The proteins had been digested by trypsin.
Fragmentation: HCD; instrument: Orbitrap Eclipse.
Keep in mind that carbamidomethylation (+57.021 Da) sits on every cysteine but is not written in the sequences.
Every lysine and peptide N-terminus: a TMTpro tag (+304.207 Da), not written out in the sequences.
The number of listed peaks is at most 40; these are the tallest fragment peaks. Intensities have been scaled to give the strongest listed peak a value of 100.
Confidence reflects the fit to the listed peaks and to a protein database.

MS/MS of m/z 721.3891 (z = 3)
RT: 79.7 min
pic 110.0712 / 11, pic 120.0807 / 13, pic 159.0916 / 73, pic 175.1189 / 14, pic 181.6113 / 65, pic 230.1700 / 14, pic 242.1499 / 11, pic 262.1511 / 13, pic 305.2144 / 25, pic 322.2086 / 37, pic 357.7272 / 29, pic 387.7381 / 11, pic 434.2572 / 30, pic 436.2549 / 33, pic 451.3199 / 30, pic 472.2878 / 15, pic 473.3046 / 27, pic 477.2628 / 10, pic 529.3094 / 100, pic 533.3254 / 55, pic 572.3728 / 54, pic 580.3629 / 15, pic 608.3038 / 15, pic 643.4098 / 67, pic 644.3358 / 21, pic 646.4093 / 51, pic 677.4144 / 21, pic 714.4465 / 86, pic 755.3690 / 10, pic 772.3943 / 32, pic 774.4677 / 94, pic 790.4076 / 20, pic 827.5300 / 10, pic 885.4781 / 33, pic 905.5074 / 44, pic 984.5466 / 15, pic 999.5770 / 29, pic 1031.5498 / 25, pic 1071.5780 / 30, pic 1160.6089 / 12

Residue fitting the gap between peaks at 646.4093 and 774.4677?
The distance between the peaks is 128.0584, which fits the residue mass of glutamine (Q), 128.0586.

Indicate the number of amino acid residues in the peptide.
Peptide length = 16 residues.

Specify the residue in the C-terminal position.
Arginine, R.

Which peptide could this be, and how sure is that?
EVLQMWSVLQDGPISR
Chance of being right: 99%

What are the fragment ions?
W immonium at 159.0916, y1 at 175.1189, int. LQ at 242.1499, y2 at 262.1511, tag ion at 305.2144, b1 at 434.2572, y4 at 472.2878, y5 at 529.3094, b2 at 533.3254, y6 at 644.3358, b3 at 646.4093, y7-NH3 at 755.3690, y7 at 772.3943, b4 at 774.4677, y8 at 885.4781, b5 at 905.5074, y9 at 984.5466, y10 at 1071.5780, b7-H2O at 1160.6089

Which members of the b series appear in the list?
b1, b2, b3, b4 and b5.

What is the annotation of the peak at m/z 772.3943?
For m/z 772.3943, the assignment is y7: the last 7 residues (QDGPISR), charge 1+.

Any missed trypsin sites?
Zero.

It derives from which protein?
KICSTOR complex protein kaptin (KPTN, Q9Y664), residues 237 to 252.